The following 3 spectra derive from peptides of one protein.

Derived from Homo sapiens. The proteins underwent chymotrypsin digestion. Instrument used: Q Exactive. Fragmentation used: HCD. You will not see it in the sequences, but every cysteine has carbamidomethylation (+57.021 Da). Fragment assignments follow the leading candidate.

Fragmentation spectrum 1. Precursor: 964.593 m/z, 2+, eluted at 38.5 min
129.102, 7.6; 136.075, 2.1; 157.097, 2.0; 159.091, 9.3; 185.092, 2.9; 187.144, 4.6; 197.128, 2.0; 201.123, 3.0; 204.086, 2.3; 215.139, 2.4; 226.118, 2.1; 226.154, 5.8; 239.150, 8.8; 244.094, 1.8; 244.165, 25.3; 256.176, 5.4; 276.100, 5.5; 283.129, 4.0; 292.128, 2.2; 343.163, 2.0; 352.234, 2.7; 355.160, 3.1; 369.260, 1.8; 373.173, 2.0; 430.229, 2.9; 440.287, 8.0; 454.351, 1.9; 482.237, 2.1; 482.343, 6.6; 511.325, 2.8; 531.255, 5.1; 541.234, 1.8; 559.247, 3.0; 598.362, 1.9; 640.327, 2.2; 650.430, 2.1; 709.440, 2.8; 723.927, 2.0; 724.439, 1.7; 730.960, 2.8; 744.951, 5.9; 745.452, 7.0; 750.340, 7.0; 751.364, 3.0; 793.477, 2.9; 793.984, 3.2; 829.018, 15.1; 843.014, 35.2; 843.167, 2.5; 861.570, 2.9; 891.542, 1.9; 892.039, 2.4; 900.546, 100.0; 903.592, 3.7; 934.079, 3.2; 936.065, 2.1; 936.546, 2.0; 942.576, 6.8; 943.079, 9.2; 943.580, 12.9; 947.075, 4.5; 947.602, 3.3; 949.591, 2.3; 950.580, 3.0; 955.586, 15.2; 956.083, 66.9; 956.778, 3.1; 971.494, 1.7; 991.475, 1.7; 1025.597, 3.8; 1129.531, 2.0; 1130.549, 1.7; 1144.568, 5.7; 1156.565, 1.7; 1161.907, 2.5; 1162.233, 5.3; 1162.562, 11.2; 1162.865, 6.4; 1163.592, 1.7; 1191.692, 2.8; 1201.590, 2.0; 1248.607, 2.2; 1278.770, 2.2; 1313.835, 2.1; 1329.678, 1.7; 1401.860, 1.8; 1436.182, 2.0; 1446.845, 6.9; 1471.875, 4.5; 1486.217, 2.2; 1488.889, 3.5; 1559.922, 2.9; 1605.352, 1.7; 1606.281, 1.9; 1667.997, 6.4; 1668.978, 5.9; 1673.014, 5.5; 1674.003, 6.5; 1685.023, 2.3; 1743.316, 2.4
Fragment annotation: y1-H2O+ (129.102) | PV internal (197.128) | y2-H2O+ (226.154) | b2-NH3+ (239.150) | y2+ (244.165) | b2+ (256.176) | b3-NH3+ (352.234) | b3+ (369.260) | y4+ (440.287) | a4+ (454.351) | b4+ (482.343) | y5+ (511.325) | y6+ (598.362) | b6+ (650.430) | b14++ (709.440) | y15++ (723.927) | b15++ (744.951) | b15++ iso1 (745.452) | b16++ (793.477) | b16++ iso1 (793.984) | b17++ (843.014) | b18++ (891.542) | b18++ iso1 (892.039) | b8+ (903.592) | b9-NH3+ (943.580) | y10-H2O+ (950.580) | precursor-H2O++ (955.586) | precursor-NH3++ (956.083) | y11+ (1025.597) | y13+ (1278.770) | y15+ (1446.845) | b15-NH3+ (1471.875) | b15+ (1488.889) | y16+ (1559.922) | b17-NH3+ (1667.997) | y17+ (1673.014) | b17+ (1685.023)
Rank 1: VRLIPAPRGTGIVSAPVPK
Confidence: firm

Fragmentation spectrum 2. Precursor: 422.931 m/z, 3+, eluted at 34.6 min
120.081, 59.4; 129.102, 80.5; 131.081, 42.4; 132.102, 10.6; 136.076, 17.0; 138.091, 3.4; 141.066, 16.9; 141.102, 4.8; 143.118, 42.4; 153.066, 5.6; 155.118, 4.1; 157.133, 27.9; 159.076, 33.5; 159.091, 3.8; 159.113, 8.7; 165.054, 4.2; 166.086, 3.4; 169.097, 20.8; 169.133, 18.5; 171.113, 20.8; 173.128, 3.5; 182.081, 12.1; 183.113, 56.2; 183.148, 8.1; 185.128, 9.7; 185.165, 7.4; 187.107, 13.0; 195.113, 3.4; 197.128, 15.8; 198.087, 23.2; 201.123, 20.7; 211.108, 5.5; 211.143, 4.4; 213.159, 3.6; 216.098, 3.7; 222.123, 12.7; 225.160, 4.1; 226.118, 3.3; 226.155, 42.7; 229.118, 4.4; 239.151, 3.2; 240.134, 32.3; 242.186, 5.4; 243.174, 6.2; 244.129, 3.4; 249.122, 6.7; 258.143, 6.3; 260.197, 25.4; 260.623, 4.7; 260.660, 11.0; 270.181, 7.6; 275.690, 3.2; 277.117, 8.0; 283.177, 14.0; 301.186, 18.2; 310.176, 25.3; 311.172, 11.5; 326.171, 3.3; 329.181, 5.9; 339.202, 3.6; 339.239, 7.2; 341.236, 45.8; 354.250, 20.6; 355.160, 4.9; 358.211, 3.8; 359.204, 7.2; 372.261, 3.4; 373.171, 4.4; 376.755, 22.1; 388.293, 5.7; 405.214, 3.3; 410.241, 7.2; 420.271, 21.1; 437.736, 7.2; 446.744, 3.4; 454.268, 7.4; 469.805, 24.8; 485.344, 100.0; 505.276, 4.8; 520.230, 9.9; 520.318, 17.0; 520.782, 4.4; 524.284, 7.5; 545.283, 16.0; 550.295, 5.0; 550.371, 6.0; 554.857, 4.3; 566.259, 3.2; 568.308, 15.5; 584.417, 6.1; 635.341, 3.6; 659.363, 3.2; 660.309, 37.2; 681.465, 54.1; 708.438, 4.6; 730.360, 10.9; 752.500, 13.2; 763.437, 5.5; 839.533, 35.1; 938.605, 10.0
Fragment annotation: a2+ (131.081) | y1+ (132.102) | b2-H2O+ (141.066) | b2+ (159.076) | b3-H2O+ (198.087) | b3+ (216.098) | VSA-H2O internal (240.134) | y2-H2O+ (242.186) | y4++ (243.174) | VSA internal (258.143) | y2+ (260.197) | GIV internal (270.181) | a4+ (301.186) | b4-H2O+ (311.172) | b4+ (329.181) | y6++ (341.236) | PKK internal (354.250) | y7++ (376.755) | y3+ (388.293) | b5-H2O+ (410.241) | y8++ (420.271) | y9++ (469.805) | y4+ (485.344) | PVPKK internal (550.371) | y11++ (554.857) | b7-H2O+ (568.308) | y5+ (584.417) | y6+ (681.465) | y7+ (752.500) | y8+ (839.533) | y9+ (938.605)
Rank 1: GTGIVSAPVPKKL
Confidence: firm

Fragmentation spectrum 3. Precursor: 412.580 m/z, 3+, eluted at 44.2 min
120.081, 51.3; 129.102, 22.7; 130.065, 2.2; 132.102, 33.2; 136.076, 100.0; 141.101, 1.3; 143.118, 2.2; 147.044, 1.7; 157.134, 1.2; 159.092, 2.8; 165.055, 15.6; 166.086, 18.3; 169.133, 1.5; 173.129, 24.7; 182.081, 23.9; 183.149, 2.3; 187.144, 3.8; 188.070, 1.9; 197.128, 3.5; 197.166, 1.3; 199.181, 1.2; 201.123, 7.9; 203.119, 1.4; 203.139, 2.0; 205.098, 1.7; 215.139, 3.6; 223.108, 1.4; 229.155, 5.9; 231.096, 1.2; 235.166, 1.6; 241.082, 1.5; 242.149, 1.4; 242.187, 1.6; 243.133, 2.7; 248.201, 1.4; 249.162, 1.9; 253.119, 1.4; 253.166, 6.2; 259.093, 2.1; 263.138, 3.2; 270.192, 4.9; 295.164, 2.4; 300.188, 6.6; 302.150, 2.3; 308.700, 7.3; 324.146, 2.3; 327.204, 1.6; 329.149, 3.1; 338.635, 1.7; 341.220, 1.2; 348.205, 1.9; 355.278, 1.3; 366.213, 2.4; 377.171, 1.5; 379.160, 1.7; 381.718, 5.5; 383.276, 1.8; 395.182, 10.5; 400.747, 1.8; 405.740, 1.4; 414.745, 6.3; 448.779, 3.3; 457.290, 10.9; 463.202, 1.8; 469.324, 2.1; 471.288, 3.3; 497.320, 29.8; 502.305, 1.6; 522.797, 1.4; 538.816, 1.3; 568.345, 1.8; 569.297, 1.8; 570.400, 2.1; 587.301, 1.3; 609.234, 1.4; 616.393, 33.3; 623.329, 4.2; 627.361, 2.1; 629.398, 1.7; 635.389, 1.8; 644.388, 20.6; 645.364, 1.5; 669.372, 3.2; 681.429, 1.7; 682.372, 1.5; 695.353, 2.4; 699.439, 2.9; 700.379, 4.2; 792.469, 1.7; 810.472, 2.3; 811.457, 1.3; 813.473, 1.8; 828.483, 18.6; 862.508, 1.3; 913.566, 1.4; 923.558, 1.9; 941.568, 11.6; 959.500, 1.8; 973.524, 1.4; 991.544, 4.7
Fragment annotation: y1+ (132.102) | imm. Y (136.076) | b2+ (242.187) | y2+ (295.164) | b6-H2O++ (341.220) | b7-H2O++ (405.740) | b7++ (414.745) | b8++ (471.288) | b5+ (570.400) | b6-H2O+ (681.429) | b6+ (699.439) | b7-H2O+ (810.472) | b7-NH3+ (811.457) | b7+ (828.483) | a8+ (913.566) | b8-H2O+ (923.558) | b8+ (941.568)
Rank 1: KIKSLEEIYL
Confidence: firm

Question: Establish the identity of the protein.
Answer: Small ribosomal subunit protein uS5 (RPS2, P15880).

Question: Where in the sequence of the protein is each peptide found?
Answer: KIKSLEEIYL (74-83), VRLIPAPRGTGIVSAPVPK (193-211), GTGIVSAPVPKKL (201-213).

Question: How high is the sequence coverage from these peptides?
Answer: Of 293 residues, they cover 31 (11%).